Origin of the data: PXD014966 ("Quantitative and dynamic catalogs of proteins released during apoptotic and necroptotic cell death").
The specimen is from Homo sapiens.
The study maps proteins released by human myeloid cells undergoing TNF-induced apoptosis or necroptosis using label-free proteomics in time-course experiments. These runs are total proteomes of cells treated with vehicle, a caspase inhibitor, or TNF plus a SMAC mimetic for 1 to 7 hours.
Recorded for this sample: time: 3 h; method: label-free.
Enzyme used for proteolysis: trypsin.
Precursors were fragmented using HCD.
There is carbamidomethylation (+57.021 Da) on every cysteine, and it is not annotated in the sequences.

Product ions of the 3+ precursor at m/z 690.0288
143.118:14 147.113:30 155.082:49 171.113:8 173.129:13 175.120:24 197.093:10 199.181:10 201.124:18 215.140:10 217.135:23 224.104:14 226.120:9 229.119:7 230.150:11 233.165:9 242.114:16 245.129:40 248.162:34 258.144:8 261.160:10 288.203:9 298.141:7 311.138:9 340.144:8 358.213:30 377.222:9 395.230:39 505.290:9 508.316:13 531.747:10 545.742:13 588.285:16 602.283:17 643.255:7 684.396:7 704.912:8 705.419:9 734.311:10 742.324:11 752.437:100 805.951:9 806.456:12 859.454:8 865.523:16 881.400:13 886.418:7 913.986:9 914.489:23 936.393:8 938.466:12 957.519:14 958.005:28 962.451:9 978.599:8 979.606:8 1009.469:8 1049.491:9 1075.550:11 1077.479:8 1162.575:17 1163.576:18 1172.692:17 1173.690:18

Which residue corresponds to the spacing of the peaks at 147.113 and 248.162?
Gap: 101.049 | Match: threonine (T) | Residue mass: 101.048

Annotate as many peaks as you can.
147.113: y1 +K; 248.162: y2 +T; 395.230: y3 +F; 508.316: y4 +I; 752.437: y6 +PF; 865.523: y7 +I; 978.599: y8 +L; 1172.692: y10 +GH; 704.912: y12^2 +HV; 805.951: y14^2 +AM; 913.986: y16^2 +SE; 155.082: b2 +GP; 242.114: b3 +S; 545.742: b11^2; 602.283: b12^2 +L; 230.150: y2-H2O; 377.222: y3-H2O; 224.104: b3-H2O; 311.138: b4-H2O; 217.135: internal PF-CO; 233.165: internal FI-CO; 245.129: internal PF; 261.160: internal FI; 340.144: internal AMH; 358.213: internal IPF; 705.419: y12^2 isotope; 806.456: y14^2 isotope; 979.606: y8 isotope; 1173.690: y10 isotope

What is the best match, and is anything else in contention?
GPSSEAMHVGHLIPFIFTK - almost certain

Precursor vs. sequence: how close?
Theoretical m/z = 690.0277, thus error = +1.6 ppm.

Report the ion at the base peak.
What appears at m/z 752.437 is y6, namely the last 6 residues (PFIFTK), charge 1+.